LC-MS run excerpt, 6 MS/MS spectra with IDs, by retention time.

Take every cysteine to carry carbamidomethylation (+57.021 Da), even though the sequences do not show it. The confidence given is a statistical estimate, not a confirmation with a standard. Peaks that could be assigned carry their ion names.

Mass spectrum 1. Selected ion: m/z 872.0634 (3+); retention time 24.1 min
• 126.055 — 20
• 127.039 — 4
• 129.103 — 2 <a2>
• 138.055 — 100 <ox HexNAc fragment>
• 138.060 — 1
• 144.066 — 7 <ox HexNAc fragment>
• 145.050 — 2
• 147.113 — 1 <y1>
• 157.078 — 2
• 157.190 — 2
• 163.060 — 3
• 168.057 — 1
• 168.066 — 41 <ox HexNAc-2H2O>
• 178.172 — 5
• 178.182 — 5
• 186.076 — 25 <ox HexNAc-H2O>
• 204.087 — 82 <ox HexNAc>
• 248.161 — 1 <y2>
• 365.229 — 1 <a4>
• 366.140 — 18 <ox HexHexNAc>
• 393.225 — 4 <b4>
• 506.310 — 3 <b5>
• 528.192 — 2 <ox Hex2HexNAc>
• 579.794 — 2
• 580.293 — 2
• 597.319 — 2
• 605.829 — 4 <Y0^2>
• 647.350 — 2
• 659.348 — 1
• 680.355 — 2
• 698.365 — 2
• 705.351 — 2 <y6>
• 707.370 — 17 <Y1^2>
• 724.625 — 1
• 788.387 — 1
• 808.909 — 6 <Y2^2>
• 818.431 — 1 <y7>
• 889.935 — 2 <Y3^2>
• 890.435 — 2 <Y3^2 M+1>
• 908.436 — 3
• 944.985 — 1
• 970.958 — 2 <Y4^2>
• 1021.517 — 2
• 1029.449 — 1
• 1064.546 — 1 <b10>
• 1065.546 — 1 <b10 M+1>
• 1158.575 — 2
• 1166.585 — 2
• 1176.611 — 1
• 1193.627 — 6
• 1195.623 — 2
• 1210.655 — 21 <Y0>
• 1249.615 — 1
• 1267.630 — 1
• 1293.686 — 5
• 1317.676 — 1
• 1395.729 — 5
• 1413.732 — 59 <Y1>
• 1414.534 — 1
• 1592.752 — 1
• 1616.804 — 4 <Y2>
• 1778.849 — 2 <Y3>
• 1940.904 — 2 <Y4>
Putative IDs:
1) VGVHINNTQTK carrying about 1404 Da of N-glycan of unsettled composition, 0.90

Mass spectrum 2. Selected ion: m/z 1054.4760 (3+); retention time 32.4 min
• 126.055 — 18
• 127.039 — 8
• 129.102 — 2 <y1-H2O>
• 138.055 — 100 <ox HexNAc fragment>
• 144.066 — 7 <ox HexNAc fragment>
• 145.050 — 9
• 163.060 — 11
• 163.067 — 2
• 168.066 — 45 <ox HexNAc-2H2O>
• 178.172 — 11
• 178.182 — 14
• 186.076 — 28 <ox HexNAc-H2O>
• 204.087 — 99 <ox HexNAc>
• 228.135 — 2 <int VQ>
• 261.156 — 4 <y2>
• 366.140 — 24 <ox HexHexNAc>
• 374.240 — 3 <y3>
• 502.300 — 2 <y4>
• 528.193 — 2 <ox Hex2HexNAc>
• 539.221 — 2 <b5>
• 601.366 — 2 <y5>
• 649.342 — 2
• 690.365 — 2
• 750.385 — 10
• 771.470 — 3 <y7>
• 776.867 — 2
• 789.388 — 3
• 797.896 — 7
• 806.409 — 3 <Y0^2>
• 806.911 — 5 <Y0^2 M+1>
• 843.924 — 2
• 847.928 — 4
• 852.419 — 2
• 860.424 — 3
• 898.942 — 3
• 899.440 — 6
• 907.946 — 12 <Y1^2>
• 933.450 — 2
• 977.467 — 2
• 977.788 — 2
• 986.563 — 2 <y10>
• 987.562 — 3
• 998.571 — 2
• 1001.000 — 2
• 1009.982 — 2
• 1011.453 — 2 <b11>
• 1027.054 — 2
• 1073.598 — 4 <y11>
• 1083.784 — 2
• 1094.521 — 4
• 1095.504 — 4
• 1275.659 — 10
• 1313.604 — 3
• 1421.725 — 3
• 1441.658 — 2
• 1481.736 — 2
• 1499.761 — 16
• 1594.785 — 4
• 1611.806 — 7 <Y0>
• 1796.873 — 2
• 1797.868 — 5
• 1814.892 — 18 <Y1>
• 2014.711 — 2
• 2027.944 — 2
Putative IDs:
1) EASNHSSGAGLVQINK, glycosylated (about 1550 Da of glycan, composition uncertain), 0.90

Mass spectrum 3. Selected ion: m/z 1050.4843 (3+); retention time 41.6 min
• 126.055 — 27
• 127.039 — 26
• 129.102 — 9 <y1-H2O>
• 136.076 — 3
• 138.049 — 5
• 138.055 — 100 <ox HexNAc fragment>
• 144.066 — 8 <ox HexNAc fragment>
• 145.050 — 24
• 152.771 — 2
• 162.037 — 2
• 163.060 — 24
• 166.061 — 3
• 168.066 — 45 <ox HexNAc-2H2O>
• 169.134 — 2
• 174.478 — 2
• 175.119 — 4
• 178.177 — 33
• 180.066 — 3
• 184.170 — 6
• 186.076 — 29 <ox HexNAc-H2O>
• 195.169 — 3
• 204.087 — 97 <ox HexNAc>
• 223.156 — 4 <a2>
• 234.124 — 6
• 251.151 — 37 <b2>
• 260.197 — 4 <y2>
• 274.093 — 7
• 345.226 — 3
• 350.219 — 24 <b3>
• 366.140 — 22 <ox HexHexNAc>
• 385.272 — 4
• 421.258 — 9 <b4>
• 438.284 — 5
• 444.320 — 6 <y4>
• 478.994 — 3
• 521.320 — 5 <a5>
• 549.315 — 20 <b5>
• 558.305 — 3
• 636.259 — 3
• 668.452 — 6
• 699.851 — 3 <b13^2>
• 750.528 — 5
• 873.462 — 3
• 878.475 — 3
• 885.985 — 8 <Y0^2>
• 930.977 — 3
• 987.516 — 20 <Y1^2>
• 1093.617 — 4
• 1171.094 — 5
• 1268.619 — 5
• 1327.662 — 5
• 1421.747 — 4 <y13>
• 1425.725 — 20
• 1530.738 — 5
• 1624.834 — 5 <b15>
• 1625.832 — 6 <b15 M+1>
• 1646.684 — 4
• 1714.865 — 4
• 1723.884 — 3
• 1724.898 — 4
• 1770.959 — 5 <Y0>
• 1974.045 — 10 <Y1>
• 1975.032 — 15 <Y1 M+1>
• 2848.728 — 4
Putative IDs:
1) LHVAQPEN[Glycan:HexNAc2Hex6]DSHVALLK, 0.90
Explained intensity: 63%; Bonds covered: 8 of 15

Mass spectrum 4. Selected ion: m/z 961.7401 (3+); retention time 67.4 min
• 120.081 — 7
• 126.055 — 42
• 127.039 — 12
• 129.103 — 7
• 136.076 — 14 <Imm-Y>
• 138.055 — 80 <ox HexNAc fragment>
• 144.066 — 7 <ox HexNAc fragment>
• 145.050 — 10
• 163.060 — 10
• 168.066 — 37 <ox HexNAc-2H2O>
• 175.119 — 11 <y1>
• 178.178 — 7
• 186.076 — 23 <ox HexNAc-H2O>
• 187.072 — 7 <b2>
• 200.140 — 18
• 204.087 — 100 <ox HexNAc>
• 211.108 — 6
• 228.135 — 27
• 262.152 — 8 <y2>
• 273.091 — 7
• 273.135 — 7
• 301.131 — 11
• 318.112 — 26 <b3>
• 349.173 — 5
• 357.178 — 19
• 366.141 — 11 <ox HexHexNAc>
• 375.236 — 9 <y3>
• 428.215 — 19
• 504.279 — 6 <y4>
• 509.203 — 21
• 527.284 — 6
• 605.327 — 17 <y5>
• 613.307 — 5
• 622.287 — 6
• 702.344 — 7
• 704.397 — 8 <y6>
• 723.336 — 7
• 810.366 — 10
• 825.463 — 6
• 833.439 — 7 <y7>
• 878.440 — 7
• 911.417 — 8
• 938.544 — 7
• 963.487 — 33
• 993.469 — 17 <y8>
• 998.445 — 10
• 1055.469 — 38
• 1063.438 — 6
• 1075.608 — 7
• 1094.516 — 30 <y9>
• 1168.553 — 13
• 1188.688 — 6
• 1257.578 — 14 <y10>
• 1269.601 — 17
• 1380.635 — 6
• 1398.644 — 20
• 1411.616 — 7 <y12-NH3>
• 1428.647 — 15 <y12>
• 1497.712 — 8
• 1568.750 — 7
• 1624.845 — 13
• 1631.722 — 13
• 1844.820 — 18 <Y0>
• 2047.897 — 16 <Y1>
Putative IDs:
1) DAMVGNYTCEVTELSR plus an N-glycan near 1038 Da; its composition is open, 0.90

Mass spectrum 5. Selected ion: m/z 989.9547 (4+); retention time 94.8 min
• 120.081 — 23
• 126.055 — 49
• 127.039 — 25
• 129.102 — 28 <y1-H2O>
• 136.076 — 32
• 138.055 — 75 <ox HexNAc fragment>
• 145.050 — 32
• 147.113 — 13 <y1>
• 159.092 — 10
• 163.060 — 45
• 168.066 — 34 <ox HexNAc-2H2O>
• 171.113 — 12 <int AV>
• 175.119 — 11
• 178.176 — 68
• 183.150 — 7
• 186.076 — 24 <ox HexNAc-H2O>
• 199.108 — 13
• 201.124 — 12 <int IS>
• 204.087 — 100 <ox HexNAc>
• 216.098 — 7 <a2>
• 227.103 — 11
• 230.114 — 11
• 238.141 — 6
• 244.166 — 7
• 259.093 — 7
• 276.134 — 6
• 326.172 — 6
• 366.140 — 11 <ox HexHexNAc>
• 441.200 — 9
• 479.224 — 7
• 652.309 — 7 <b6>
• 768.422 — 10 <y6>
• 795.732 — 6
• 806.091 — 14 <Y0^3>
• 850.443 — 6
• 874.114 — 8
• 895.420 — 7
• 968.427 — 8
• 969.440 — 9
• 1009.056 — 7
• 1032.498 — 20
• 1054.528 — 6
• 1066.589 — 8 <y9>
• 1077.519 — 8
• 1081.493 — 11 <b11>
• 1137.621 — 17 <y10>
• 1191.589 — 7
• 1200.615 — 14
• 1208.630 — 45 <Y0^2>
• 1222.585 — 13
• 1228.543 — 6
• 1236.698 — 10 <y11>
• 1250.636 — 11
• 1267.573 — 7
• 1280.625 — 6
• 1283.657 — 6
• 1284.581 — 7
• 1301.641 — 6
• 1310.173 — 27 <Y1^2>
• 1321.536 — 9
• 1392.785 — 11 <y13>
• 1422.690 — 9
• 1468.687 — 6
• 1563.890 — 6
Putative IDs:
1) N[Glycan:HexNAc2Hex7]ESAHISDAVGVVAQAVHELLEK, 0.90
Explained intensity: 45%; Bonds covered: 8 of 22

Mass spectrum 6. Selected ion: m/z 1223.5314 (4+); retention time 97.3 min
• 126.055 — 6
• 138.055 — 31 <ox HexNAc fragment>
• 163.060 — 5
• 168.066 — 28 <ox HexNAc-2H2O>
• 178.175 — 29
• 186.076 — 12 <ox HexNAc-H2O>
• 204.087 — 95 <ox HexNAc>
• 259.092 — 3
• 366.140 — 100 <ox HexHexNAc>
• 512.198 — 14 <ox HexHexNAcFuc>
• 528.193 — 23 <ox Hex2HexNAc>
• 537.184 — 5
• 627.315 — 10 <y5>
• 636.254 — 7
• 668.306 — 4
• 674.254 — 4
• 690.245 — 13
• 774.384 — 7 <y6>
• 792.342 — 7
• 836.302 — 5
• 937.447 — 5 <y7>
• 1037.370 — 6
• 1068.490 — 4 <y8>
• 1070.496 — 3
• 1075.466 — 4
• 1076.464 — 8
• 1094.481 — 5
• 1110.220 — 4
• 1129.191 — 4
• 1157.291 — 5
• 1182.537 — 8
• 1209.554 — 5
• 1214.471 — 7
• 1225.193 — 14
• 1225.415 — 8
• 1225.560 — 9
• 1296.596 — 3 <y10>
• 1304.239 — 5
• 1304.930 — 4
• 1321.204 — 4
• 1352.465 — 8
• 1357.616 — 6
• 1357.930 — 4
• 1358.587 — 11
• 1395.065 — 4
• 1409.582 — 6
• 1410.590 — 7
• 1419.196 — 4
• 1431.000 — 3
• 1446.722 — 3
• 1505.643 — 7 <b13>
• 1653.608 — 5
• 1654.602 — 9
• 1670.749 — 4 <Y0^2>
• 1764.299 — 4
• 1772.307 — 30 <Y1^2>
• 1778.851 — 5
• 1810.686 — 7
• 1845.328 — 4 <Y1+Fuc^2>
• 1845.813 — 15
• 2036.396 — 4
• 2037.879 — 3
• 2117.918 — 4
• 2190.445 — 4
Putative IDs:
1) DEDAENLGHFVMFPANGSIDLMYFPYYGK carrying about 1550 Da of N-glycan of unsettled composition, taking the precursor as the M+1 isotope peak, 0.90

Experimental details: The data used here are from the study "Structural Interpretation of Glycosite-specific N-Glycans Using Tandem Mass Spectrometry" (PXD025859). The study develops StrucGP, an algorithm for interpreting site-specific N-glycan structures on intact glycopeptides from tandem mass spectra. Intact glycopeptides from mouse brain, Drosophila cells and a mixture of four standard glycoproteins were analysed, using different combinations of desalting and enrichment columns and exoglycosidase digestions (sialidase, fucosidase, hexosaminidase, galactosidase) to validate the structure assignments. Proteins reduced (DTT), alkylated (iodoacetamide), trypsin digested twice, desalted on C18/HLB; intact glycopeptides enriched by Oasis MAX and/or ZIC-HILIC in different orders; some treated with exoglycosidases; LC-MS/MS on Orbitrap Fusion Lumos with stepped collision energy. Experimental condition: organism: Mus musculus; material: brain; treatment: hexosaminidase. Digestion: trypsin. Fragmentation was carried out by HCD, with Orbitrap Fusion Lumos as the instrument.